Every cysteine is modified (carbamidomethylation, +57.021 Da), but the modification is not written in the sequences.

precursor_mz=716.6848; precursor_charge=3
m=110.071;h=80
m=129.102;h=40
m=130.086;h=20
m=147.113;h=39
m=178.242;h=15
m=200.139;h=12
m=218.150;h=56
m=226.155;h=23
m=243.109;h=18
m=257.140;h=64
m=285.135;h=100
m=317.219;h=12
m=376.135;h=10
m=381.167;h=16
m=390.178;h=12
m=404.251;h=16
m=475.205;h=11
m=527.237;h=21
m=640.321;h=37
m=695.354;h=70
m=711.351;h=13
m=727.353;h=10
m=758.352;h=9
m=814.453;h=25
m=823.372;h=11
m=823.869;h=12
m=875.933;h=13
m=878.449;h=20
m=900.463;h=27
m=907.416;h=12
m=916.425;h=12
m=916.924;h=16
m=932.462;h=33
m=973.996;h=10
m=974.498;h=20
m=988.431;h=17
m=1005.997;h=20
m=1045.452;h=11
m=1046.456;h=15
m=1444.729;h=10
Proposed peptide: HFNQISTCGPKPMM[+15.9949]VSVAK
Probability: 0.55
Other candidates: HFNQISTCGPKPM[+15.9949]MVSVAK [0.45]
Too few site-determining ions to place the modification firmly.
Annotation under the best match:
  110.071 H immonium
  129.102 y1-H2O
  130.086 y1-NH3
  147.113 y1
  200.139 y2-H2O
  218.150 y2
  226.155 int(PK)
  243.109 int(NQ)
  257.140 a2
  285.135 b2
  317.219 y3
  376.135 int(PMM[+15.9949])
  381.167 b3-H2O
  390.178 int(FNQ)
  404.251 y4
  475.205 int(PMM[+15.9949]V)
  527.237 b4
  640.321 b5
  695.354 prec-CH4SO(3+)
  711.351 y13(2+)
  727.353 b6
  814.453 y8-CH4SO
  823.372 b14(2+)
  823.869 b14(2+) 13C
  878.449 y8
  900.463 y17-CH4SO(2+)
  907.416 b16-H2O(2+)
  916.425 b16(2+)
  916.924 b16(2+) 13C
  932.462 y17(2+)
  973.996 y18-CH4SO(2+)
  974.498 y18-CH4SO(2+) 13C
  988.431 b8
  1005.997 y18(2+)
  1045.452 b9
  1444.729 y14-CH4SO

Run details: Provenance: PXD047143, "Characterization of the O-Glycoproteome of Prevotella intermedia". The sample was prepared from Prevotella intermedia ATCC 25611 = DSM 20706. The sample: strain: ATCC 25611. The proteins were cleaved with trypsin. Fragmentation by HCD; spectra measured on Orbitrap Fusion Lumos.